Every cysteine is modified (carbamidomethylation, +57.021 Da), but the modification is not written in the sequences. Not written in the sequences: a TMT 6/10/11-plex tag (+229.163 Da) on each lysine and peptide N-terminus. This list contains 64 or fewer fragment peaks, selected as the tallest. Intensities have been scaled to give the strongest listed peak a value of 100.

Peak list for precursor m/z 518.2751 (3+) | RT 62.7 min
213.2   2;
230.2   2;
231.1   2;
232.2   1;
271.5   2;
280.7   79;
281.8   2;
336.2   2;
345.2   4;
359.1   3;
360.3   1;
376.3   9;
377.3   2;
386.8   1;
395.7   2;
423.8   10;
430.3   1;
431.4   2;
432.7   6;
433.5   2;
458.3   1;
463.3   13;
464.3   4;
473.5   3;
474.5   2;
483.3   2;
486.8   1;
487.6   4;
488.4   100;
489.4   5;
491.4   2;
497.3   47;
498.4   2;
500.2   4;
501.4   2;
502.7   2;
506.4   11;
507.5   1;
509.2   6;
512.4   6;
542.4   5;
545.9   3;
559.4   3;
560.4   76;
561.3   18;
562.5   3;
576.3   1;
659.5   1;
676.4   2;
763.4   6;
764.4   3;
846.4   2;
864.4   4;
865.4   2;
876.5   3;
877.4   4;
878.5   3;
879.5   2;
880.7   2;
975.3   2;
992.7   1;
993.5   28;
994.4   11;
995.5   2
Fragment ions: y1 = 376.3 | y2 = 463.3 | y3 = 560.4 | y3²⁺ = 280.7 | y4²⁺ = 345.2 | y5²⁺ = 395.7 | b5 = 763.4 | b6 = 864.4 | b6²⁺ = 432.7 | b7 = 993.5 | b7²⁺ = 497.3 | b8²⁺ = 545.9 | y3-H2O = 542.4 | b6-H2O²⁺ = 423.8 | b7-H2O²⁺ = 488.4 | y1 isotope = 377.3 | y2 isotope = 464.3 | y3 isotope = 561.3 | b5 isotope = 764.4 | b6 isotope = 865.4 | b7 isotope = 994.4
Peptide call: TSDTETEPSK
Est. probability: 99%
Alternative assignments: none found
PTMs: only the fixed ones
Molecular formula: C59[13C]8H111N13[15N]2O26
Theoretical neutral mass: 1551.8034 Da
Precursor mass error: +0.1 ppm
Backbone bonds with an ion: 5 of 9
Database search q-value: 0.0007
Taxon: Homo sapiens
Measured neutral mass: 1551.803 Da
Order taken from the database: T1-E5

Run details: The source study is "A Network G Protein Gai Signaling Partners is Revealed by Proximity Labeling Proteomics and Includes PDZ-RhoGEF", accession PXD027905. The biological source of the sample is Homo sapiens. The protease used was trypsin. Acquired on Orbitrap Fusion with CID. Fragment tolerance: 0.5 m/z.